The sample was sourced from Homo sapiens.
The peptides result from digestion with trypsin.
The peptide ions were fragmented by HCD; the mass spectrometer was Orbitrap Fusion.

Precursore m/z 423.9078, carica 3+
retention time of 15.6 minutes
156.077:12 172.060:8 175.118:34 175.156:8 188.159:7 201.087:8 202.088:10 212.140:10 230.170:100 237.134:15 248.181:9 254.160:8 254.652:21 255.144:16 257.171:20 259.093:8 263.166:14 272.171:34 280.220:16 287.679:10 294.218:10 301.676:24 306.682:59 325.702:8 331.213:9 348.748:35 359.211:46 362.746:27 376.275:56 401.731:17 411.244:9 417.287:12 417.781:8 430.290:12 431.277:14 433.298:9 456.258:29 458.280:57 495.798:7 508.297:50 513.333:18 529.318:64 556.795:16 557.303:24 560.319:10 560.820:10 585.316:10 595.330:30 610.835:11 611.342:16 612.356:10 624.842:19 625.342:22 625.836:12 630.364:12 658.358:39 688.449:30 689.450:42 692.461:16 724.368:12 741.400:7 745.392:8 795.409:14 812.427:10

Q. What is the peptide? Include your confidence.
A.
* [+229.1629]-EVAESPRPR [very high, 99%]

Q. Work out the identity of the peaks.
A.
y1: 175.118
y2: 272.171
y4++: 263.166
y5: 612.356
y5++: 306.682
y6: 741.400
y7: 812.427
y8++: 456.258
b1: 359.211
b2: 458.280
b3: 529.318
b4: 658.358
b5: 745.392
y2-H2O: 254.160
y2-NH3: 255.144
y3-NH3: 411.244
y4-NH3: 508.297
y4-NH3++: 254.652
y5-NH3: 595.330
y6-NH3: 724.368
y7-NH3: 795.409
a1: 331.213
a2: 430.290
a4: 630.364
int. AE: 201.087
tag ion: 230.170

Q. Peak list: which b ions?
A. b1, b2, b3, b4 and b5.